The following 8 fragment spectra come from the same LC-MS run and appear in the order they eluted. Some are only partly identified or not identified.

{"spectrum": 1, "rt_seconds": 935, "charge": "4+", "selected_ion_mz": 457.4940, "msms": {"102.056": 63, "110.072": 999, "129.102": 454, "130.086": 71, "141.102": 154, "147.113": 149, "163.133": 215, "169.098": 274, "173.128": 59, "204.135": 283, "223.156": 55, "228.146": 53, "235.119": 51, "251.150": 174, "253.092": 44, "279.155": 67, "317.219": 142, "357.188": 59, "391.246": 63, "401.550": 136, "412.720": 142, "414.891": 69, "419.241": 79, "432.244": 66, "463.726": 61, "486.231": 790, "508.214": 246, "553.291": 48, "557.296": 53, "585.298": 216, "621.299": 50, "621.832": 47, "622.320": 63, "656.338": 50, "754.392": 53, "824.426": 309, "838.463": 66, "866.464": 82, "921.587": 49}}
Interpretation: none found

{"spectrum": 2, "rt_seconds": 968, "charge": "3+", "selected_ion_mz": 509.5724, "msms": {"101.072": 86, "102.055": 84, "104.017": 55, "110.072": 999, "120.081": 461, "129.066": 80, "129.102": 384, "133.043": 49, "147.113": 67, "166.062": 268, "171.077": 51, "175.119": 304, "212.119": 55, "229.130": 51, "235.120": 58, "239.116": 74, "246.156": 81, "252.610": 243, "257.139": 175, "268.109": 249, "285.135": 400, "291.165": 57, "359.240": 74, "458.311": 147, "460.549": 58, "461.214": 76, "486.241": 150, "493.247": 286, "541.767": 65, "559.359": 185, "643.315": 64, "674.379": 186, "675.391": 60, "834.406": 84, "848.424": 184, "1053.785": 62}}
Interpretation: FHC(cam)PHC(pam)DTVIAR (confidence 90%)
Fragment ions:
mz,ion
110.072,imm(H)
120.081,imm(F)
133.043,imm(C(cam))
175.119,y(1)
229.130,y(2)-NH3
235.120,int. PH
246.156,y(2)
257.139,a(2)
285.135,b(2)
359.240,y(3)
458.311,y(4)
460.549,y(11)+++
493.247,y(8)++
541.767,y(9)++
559.359,y(5)
674.379,y(6)
848.424,y(7)

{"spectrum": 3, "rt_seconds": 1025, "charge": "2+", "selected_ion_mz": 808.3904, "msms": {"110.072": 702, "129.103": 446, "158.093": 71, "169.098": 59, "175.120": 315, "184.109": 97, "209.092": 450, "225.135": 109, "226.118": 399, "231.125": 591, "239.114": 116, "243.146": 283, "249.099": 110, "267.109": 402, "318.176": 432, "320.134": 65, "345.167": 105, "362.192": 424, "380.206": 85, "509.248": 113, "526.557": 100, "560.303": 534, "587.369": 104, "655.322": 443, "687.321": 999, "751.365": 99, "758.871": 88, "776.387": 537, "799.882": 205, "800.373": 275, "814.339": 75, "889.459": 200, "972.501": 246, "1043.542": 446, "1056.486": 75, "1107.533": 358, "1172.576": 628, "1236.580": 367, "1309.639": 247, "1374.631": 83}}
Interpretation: NKHEAM(ox)ITDLEE(me)R (confidence 75%); NKHEAM(ox)ITDLE(me)ER (confidence 10%)
Fragment ions for the first candidate:
mz,ion
110.072,imm(H)
158.093,y(1)-NH3
175.120,y(1)
225.135,b(2)-H2O
226.118,b(2)-NH3
239.114,int. HE-CO
243.146,b(2)
249.099,int. HE-H2O
267.109,int. HE
318.176,y(2)
362.192,b(3)-H2O
380.206,b(3)
509.248,b(4)
560.303,y(4)
655.322,y(11)-CH4SO++
687.321,y(11)++
751.365,y(12)++
776.387,y(6)
799.882,p-NH3++
889.459,y(7)
972.501,y(8)-CH4SO
1043.542,y(9)-CH4SO
1056.486,b(9)
1107.533,y(9)
1172.576,y(10)-CH4SO
1236.580,y(10)
1309.639,y(11)-CH4SO

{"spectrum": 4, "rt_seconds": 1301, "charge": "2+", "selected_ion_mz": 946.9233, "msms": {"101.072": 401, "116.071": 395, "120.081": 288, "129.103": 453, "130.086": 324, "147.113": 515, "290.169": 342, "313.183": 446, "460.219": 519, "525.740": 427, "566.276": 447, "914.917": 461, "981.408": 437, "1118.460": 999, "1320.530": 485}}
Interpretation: LAQM(ox)ISDHNDADFEE(me)K (confidence 85%)
Fragment ions:
mz,ion
101.072,imm(Q)
120.081,imm(F)
129.103,y(1)-H2O
130.086,y(1)-NH3
147.113,y(1)
290.169,y(2)
313.183,b(3)
460.219,b(4)
566.276,y(4)
914.917,p-CH4SO++
981.408,y(8)
1118.460,y(9)
1320.530,y(11)

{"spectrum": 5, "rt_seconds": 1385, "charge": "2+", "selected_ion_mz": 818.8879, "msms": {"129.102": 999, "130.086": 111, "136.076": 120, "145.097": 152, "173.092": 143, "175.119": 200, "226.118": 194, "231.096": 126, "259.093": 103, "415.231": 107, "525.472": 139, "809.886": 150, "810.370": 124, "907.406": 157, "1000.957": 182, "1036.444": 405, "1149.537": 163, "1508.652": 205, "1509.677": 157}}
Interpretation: KTEELEEESFPE(me)R (confidence 80%)
Fragment ions:
mz,ion
175.119,y(1)
415.231,y(3)
809.886,p-H2O++
810.370,p-NH3++
907.406,y(7)
1036.444,y(8)
1149.537,y(9)
1508.652,y(12)

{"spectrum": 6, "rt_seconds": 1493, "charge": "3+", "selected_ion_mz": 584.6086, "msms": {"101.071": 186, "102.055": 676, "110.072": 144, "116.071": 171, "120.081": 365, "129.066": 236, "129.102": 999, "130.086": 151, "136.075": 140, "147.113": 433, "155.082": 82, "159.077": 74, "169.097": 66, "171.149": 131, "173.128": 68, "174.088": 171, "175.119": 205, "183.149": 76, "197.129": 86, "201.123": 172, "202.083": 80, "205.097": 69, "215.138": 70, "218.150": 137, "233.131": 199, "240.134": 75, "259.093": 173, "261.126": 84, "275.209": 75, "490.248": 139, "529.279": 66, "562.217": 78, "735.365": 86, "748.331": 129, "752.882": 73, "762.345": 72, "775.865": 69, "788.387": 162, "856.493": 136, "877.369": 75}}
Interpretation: NSFREQLEEEE(me)EAK (confidence 40%); NSFREQLEEEEE(me)AK (confidence 40%)
Fragment ions for the first candidate:
mz,ion
101.071,imm(Q)
102.055,imm(E)
120.081,imm(F)
129.102,y(1)-H2O
130.086,y(1)-NH3
147.113,y(1)
174.088,a(2)
201.123,y(2)-NH3
202.083,b(2)
218.150,y(2)
490.248,y(4)
748.331,y(6)
762.345,b(6)
775.865,y(12)++
877.369,y(7)

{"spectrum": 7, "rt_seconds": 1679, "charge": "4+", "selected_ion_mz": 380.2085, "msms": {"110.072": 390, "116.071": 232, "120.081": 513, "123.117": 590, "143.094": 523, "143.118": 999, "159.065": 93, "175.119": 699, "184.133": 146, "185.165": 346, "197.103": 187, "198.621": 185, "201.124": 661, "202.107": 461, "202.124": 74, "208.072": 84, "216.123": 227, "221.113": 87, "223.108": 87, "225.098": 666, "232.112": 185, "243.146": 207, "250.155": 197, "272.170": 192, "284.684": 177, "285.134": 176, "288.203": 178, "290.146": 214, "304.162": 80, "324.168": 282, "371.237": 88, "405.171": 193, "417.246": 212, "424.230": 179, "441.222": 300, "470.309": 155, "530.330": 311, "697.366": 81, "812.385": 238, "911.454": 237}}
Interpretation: GISHVIVDE(me)IHER (confidence 85%)
Fragment ions:
mz,ion
110.072,imm(H)
143.118,a(2)
175.119,y(1)
221.113,y(3)++
304.162,y(2)
324.168,int. SHV
441.222,y(3)
697.366,y(5)
812.385,y(6)
911.454,y(7)

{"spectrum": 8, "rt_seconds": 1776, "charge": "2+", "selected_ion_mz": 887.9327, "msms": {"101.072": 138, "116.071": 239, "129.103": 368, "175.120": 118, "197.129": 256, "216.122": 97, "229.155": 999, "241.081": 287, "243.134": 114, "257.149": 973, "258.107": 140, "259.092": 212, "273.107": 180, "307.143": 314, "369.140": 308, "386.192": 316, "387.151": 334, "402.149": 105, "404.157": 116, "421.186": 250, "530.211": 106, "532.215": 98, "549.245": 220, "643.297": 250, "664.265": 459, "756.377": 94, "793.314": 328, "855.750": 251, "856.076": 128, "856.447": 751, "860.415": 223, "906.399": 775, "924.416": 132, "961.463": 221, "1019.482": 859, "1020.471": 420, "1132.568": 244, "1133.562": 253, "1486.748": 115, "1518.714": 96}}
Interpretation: LE(me)EEQIILEDQNC(cam)K (confidence 85%)
Fragment ions:
mz,ion
101.072,imm(Q)
129.103,y(1)-H2O
229.155,a(2)
241.081,int. EE-H2O
243.134,int. LE
257.149,b(2)
258.107,int. EQ
259.092,int. EE
273.107,int. E(me)E
307.143,y(2)
369.140,int. EEQ-H2O
386.192,b(3)
387.151,int. EEQ
402.149,int. E(me)EE
404.157,y(3)-NH3
421.186,y(3)
530.211,int. E(me)EEQ
532.215,y(4)-NH3
549.245,y(4)
643.297,b(5)
664.265,y(5)
756.377,b(6)
793.314,y(6)
906.399,y(7)
1019.482,y(8)
1132.568,y(9)
1133.562,y(9) 13C
1518.714,y(12)

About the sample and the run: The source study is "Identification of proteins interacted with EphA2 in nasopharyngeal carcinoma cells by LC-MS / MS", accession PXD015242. Sample origin: Homo sapiens. The sample: strain: 5-8F nasopharyngeal carcinoma cell line; material: cell lysate; health: nasopharyngeal carcinoma; extract: anti-EphA2 co-immunoprecipitate, SDS-PAGE in-gel tryptic digest. Protein cleavage by trypsin. MS instrument: Q Exactive | fragmentation: HCD.